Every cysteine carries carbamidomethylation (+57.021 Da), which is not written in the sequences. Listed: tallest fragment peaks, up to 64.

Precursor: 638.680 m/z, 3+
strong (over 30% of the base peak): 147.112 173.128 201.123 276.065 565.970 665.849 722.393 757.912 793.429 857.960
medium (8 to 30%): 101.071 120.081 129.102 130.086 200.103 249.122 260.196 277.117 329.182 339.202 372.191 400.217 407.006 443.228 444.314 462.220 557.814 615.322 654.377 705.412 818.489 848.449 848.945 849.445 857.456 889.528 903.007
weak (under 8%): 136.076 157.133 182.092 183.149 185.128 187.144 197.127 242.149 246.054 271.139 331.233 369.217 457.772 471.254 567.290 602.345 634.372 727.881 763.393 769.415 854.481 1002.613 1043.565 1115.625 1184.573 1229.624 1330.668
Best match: SLQAAITDAEQRGELALK (almost certain, 99%)
PTMs: none
Elemental formula: C81H140N24O29
Share of listed intensity explained: 69%
Bond coverage: 12 of 17
Protein: Keratin, type II cytoskeletal 78 (KRT78, Q8N1N4)
Protein's organism: Homo sapiens
Ion assignments: 173.13 (a2); 793.43 (y15 2+); 757.91 (y14 2+); 665.85 (y12 2+); 201.12 (b2); 857.96 (y16 2+ isotope); 147.11 (y1); 722.39 (y13 2+); 849.45 (y16-NH3 2+ isotope); 101.07 (Imm-Q); 857.46 (y16 2+); 129.10 (y1-H2O); 329.18 (b3); 848.95 (y16-NH3 2+); 557.81 (y10 2+); 260.20 (y2); 130.09 (y1-NH3); 615.32 (y11 2+); 400.22 (b4); 848.45 (y16-H2O 2+); 200.10 (internal QA); 444.31 (y4); 157.13 (internal AI-CO); 242.15 (internal LQ); 457.77 (y8 2+); 331.23 (y3); 271.14 (internal QAA); 185.13 (internal AI); 471.25 (b5)

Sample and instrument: Source species: Homo sapiens. Experimental condition: material: colorectal tissue, microdissected cells (FFPE); clinical group: normal mucosa. Fragmentation was carried out by HCD.